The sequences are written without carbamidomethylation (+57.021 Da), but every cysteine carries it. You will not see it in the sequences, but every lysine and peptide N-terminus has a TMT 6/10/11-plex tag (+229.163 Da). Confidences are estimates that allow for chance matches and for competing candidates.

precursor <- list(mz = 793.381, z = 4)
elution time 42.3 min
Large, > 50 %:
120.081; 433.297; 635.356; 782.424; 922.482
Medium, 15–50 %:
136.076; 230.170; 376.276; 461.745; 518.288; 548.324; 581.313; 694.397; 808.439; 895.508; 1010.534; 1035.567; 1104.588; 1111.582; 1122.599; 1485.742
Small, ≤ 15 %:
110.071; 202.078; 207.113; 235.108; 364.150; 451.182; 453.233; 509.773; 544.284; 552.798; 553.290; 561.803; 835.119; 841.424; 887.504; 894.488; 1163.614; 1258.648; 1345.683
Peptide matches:
* NDEALSLLDQAATASDDPYTTYYFTR, 45%
* LFAHDFGEQYNFGSWEDGDFTTK isolated at M+1, 5%
* anything else, 50%
More than one peptide fits the precursor and some of the fragments.
Fragment assignments (best match): [(120.081, "imm(F)"), (136.076, "imm(Y)"), (230.170, "intact tag"), (841.424, "b6-H2O+")]

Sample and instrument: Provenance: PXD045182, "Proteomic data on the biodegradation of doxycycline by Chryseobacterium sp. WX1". This sample is of Chryseobacterium sp. P567 origin. Experimental condition: strain: WX1; material: cells; time: 24 h; medium: doxycycline degradation medium. Digestion of the proteins employed trypsin. Fragmentation was carried out by HCD, with Orbitrap Exploris 480 as the instrument.